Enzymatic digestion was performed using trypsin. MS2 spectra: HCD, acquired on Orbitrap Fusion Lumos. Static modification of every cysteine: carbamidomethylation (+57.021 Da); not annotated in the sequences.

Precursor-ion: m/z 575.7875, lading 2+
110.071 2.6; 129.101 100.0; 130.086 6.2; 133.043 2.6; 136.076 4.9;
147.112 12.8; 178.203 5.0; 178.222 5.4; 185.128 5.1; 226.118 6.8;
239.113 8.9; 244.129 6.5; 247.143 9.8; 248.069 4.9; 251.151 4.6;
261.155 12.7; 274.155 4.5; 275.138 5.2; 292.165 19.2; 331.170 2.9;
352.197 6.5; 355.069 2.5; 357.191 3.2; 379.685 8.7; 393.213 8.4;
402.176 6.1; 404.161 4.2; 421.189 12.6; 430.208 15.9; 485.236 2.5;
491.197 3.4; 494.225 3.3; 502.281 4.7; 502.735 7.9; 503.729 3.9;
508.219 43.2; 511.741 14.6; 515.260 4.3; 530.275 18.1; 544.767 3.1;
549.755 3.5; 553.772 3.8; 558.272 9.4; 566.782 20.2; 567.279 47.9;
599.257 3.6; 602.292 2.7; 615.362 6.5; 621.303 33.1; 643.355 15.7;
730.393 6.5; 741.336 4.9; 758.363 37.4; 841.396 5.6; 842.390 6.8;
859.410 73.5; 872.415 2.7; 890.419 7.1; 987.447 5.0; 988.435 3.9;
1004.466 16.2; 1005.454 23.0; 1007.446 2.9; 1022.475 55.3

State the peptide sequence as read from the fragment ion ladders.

The precursor is at m/z 575.7875, its charge is 2+, and its neutral mass is 1149.560 Da.

y-ion series, C-terminus onward, starting at 19.018 (water plus a proton):
y1 147.112: +128.094 = K
y2 261.155: +114.043 = N
y3 421.189: +160.034 = C(+57.02)
y4 508.219: +87.030 = S
y5 621.303: +113.084 = L/I
y6 758.363: +137.060 = H
y7 859.410: +101.047 = T
y8 1022.475: +163.065 = Y
Subtracting the last y ion from MH+: 128.09 = K

b series, read from the N-terminus, beginning at a proton (1.007):
b2 292.165: +291.158 = a gap that could be K + Y
b3 393.213: +101.048 = T
b4 530.275: +137.062 = H
b5 643.355: +113.080 = L/I
b6 730.393: +87.038 = S
b7 890.419: +160.026 = C(+57.02)
b8 1004.466: +114.047 = N
Delta mass, final b ion to full peptide (MH+ minus water): 128.09 = K

For the matched peptide, KYTHLSCNK, the calculated mass is 1149.560 Da. Note that the steps do not separate L from I.

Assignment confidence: confident, 99%
Fragment matches:
mz,ion
147.112,y1 +K
261.155,y2 +N
421.189,y3 +C
508.219,y4 +S
621.303,y5 +L
758.363,y6 +H
379.685,y6^2+
859.410,y7 +T
430.208,y7^2+
1022.475,y8 +Y
511.741,y8^2+
292.165,b2 +KY
393.213,b3 +T
530.275,b4 +H
643.355,b5 +L
730.393,b6 +S
890.419,b7 +C
1004.466,b8 +N
502.735,b8^2+
129.101,y1-18
130.086,y1-17
244.129,y2-17
404.161,y3-17
491.197,y4-17
741.336,y6-17
841.396,y7-18
842.390,y7-17
1005.454,y8-17
274.155,b2-18
275.138,b2-17
872.415,b7-18
987.447,b8-17
494.225,b8-17^2+
502.281,a4
615.362,a5
566.782,parent-18^2+
567.279,parent-17^2+
239.113,internal TH
248.069,internal SC
251.151,internal HL
352.197,internal THL
402.176,internal YTH
515.260,internal YTHL
110.071,imm. H
133.043,imm. C(cam)
136.076,imm. Y